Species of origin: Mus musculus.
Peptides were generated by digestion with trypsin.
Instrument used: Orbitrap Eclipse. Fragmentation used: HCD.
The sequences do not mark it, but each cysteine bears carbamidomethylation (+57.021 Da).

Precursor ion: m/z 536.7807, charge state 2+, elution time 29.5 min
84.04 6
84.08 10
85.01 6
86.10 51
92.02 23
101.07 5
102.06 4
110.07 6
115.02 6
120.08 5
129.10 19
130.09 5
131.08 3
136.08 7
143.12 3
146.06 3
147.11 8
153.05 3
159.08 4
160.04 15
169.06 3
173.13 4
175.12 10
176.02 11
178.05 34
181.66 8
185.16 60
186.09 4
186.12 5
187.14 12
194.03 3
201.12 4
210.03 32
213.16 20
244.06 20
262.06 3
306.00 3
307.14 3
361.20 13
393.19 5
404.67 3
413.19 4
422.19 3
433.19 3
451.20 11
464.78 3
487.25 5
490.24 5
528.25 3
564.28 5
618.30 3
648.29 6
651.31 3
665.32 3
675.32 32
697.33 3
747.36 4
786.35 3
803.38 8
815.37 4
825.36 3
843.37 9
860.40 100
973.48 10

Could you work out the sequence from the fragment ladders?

Converting the precursor at m/z 536.7807 (2+) to neutral mass gives 1071.547 Da.

y series (read from the C-terminus; start 19.018, water plus a proton):
y1 175.12: +156.10 = R
y2 361.20: +186.08 = W
y3 490.24: +129.04 = E
y4 618.30: +128.06 = Q
y5 675.32: +57.02 = G
y6 803.38: +128.06 = Q
y7 860.40: +57.02 = G
y8 973.48: +113.08 = L/I
The last y ion falls 99.07 short of MH+, which corresponds to V

Answer: the peptide is VLGQGQEWR, with calculated mass 1071.546 Da. The mass differences alone cannot distinguish L from I.

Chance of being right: 99%
Annotation: 175.12 (y1), 361.20 (y2), 490.24 (y3), 618.30 (y4), 675.32 (y5), 803.38 (y6), 860.40 (y7), 973.48 (y8), 487.25 (y8++), 213.16 (b2), 786.35 (y6-NH3), 393.19 (y6-H2O++), 843.37 (y7-NH3), 422.19 (y7-NH3++), 185.16 (a2), 186.09 (int GQ), 84.04 (imm E-H2O), 86.10 (imm L/I), 101.07 (imm Q), 102.06 (imm E)